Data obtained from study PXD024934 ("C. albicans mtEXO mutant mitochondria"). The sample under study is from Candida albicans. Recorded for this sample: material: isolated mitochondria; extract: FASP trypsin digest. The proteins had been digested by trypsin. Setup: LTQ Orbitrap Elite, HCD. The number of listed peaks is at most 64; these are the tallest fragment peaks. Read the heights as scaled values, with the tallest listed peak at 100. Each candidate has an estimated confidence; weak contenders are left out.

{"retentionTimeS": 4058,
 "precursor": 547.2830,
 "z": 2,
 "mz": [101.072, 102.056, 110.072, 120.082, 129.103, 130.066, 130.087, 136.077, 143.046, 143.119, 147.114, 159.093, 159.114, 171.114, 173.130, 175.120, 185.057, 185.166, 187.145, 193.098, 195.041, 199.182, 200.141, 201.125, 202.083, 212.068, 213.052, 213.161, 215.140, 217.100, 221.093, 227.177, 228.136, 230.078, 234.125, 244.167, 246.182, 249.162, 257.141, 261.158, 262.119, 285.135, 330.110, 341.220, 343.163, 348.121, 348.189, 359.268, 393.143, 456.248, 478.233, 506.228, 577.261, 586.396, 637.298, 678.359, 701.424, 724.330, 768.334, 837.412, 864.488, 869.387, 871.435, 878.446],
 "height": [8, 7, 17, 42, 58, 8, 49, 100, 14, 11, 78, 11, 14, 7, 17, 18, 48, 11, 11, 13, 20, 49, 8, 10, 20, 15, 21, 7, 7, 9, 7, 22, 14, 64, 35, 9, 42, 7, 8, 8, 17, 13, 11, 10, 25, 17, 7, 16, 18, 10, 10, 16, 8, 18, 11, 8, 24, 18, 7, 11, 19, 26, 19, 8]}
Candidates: {"DNYDNLIVK": "99%"}
Mods: none | Matched intensity: 47% | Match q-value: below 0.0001 | From protein: Vacuolar transporter chaperone complex subunit 4 (VTC4, Q59PH5) | Location: 166-174
Fragment annotation: 129.103: y1-18, 130.087: y1-17, 136.077: imm(Y), 147.114: y1, 202.083: a2, 212.068: b2-18, 213.052: b2-17, 230.078: b2, 246.182: y2, 341.220: NLI internal, 343.163: DNL internal, 359.268: y3, 393.143: b3, 456.248: DNLI internal, 506.228: YDNL internal, 586.396: y5, 701.424: y6, 864.488: y7